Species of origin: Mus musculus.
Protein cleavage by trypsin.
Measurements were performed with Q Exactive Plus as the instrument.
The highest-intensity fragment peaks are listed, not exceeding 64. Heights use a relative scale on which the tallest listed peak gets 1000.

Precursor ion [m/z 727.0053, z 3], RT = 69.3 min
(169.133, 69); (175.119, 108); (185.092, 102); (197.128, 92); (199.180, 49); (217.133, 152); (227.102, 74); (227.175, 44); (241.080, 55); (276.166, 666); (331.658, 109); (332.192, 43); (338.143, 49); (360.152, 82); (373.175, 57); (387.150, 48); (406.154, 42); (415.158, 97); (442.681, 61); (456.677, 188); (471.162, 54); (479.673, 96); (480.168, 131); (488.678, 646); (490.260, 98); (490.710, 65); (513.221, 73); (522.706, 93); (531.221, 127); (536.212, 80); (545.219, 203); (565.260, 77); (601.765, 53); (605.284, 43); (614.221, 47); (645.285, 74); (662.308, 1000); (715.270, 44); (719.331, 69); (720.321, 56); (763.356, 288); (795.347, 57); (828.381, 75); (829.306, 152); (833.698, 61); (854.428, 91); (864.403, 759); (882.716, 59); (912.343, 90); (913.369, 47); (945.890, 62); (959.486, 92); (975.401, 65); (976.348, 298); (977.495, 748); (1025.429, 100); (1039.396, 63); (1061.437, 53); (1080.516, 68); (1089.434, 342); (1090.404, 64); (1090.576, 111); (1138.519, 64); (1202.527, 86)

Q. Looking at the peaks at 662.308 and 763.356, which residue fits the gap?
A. Gap 101.048: threonine (T), residue mass 101.048.

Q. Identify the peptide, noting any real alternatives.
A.
  AEHM[+15.9949]ETNM[+15.9949]LILTTPSSDTR (99%)

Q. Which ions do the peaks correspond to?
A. 175.12 (y1 +R); 276.17 (y2 +T); 565.26 (y5 +SSD); 662.31 (y6 +P); 331.66 (y6(2+)); 763.36 (y7 +T); 864.40 (y8 +T); 977.50 (y9 +L); 1090.58 (y10 +I); 338.14 (b3 +AEH); 614.22 (b5 +M[+15.9949]E); 715.27 (b6 +T); 829.31 (b7 +N); 415.16 (b7(2+)); 976.35 (b8 +M[+15.9949]); 488.68 (b8(2+)); 1089.43 (b9 +L); 545.22 (b9(2+)); 1202.53 (b10 +I); 601.77 (b10(2+)); 645.29 (y6-NH3); 373.18 (y7-H2O(2+)); 959.49 (y9-H2O); 406.15 (b7-H2O(2+)); 479.67 (b8-H2O(2+)); 480.17 (b8-NH3(2+)); 1025.43 (b9-CH4SO); 536.21 (b9-H2O(2+)); 1138.52 (b10-CH4SO); 1061.44 (a9); 185.09 (int PS); 199.18 (int LI-CO); 227.18 (int LI); 387.15 (int PSSD)

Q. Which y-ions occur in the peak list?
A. y1, y2, y5, y6, y7, y8, y9 and y10.

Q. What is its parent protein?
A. Myosin phosphatase Rho-interacting protein (Mprip, P97434), residues 315 to 333; the same sequence is also encoded elsewhere (other genes: 2).

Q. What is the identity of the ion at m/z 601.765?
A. The peak at m/z 601.765 is b10(2+): the first 10 residues (AEHMETNMLI), charge 2+.

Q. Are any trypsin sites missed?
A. There are none.